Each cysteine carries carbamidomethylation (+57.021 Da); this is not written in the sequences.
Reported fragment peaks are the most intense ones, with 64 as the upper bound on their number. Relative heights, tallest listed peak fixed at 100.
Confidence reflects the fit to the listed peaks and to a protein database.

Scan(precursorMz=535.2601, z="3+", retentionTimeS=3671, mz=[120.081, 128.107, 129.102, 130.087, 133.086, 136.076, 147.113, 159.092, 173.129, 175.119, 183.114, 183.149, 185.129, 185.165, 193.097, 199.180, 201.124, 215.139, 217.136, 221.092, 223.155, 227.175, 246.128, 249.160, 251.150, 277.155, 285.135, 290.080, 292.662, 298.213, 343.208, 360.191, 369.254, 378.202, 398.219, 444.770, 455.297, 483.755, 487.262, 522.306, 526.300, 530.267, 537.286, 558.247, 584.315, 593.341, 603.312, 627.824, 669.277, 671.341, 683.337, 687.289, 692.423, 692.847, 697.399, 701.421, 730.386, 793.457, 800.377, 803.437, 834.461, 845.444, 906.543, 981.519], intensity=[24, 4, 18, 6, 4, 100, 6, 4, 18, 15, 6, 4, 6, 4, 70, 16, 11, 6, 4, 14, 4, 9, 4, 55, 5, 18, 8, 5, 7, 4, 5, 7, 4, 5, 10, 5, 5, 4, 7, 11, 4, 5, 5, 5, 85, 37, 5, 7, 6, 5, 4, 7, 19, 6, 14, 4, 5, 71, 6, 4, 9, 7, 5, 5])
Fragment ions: imm F = 120.081 | imm Y = 136.076 | y1 = 175.119 | a2 = 193.097 | b2 = 221.092 | HI-CO internal = 223.155 | HI internal = 251.150 | FH internal = 285.135 | EC internal = 290.080 | y6(2+) = 292.662 | y3 = 343.208 | LFH internal = 398.219 | y5 = 487.262 | CLFH internal = 558.247 | y6 = 584.315 | y11(2+) = 627.824 | y12-H2O(2+) = 683.337 | y7 = 697.399 | y8 = 834.461 | y9 = 981.519
Peptide matches:
1. GYECLFHIPGSPAR (confidence 0.99)
Mods: only the fixed ones; Molecular formula: C72H106N20O20S; Calculated monoisotopic mass: 1602.7613 Da; Mass error: -1.8 ppm; Cleavages seen: 9 of 13

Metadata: The study's record names Homo sapiens and Mus musculus. The sample: strain: hiPSC-derived induced neurons; material: induced neurons; time: 3 weeks; extract: postsynaptic density fraction. The enzyme used for digestion was trypsin. Fragmentation: HCD; instrument: Q Exactive.